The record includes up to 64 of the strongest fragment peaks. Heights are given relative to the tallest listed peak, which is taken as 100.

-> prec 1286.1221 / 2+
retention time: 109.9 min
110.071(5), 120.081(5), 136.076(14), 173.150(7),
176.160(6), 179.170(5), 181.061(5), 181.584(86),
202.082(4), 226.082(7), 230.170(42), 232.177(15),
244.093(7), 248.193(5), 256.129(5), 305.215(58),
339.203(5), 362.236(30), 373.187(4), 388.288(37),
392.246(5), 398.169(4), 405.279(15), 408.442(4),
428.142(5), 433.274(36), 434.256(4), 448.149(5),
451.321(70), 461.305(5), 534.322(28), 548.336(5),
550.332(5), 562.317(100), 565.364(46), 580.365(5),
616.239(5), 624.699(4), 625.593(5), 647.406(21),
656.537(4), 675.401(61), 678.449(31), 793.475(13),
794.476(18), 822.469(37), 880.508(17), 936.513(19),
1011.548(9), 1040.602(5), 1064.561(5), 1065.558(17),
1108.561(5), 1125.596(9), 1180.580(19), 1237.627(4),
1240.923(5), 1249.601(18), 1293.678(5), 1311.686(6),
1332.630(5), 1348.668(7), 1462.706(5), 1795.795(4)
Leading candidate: (tmtpro)-GAELFNEDS(ph)VNMSDINK(tmtpro) (confidence 99%)
Modified residues: a TMTpro tag on the N-terminus, phosphorylation on S9 and a TMTpro tag on K17; Molecular formula: C94[13C]14H174N23[15N]4O40PS; Mass error: +2.9 ppm; Bonds covered: 15 of 16; Measured neutral mass: 2570.230 Da; Residues whose order the peaks leave open: S9-V10
Explained peaks:
110.071(5) = unknown, 120.081(5) = immonium F, 136.076(14) = unknown, 173.150(7) = unknown,
176.160(6) = unknown, 179.170(5) = unknown, 181.061(5) = unknown, 181.584(86) = unknown,
202.082(4) = unknown, 226.082(7) = int NE-H2O, 230.170(42) = unknown, 232.177(15) = unknown,
244.093(7) = int NE, 248.193(5) = unknown, 256.129(5) = unknown, 305.215(58) = tag ion,
339.203(5) = unknown, 362.236(30) = b1, 373.187(4) = unknown, 388.288(37) = unknown,
392.246(5) = unknown, 398.169(4) = unknown, 405.279(15) = a2, 408.442(4) = unknown,
428.142(5) = unknown, 433.274(36) = b2, 434.256(4) = unknown, 448.149(5) = int NMSD,
451.321(70) = y1, 461.305(5) = unknown, 534.322(28) = a3, 548.336(5) = y2-NH3,
550.332(5) = unknown, 562.317(100) = b3, 565.364(46) = y2, 580.365(5) = unknown,
616.239(5) = unknown, 624.699(4) = unknown, 625.593(5) = unknown, 647.406(21) = a4,
656.537(4) = unknown, 675.401(61) = b4, 678.449(31) = y3, 793.475(13) = y4,
794.476(18) = a5, 822.469(37) = b5, 880.508(17) = y5, 936.513(19) = b6,
1011.548(9) = y6, 1040.602(5) = unknown, 1064.561(5) = unknown, 1065.558(17) = b7,
1108.561(5) = y7-NH3, 1125.596(9) = y7, 1180.580(19) = b8, 1237.627(4) = unknown,
1240.923(5) = unknown, 1249.601(18) = b9-H3PO4, 1293.678(5) = y9-H3PO4, 1311.686(6) = unknown,
1332.630(5) = unknown, 1348.668(7) = b10-H3PO4, 1462.706(5) = b11-H3PO4, 1795.795(4) = unknown

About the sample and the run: Taxon: Plasmodium falciparum 3D7. Recorded for this sample: strain: 3D7; material: schizonts; treatment: compound 2 for 2 h then washout for 15 min; extract: phosphopeptides (SMOAC TiO2 and Fe-NTA), high pH reversed-phase fraction; tmt mix: PKG-GFP control, pkg T695A and pkg T695E lines (rapamycin treated), 3 biological x 2 technical replicates; fraction: 4. Cleaved with trypsin. Fragmentation was carried out by HCD, with Orbitrap Eclipse as the instrument.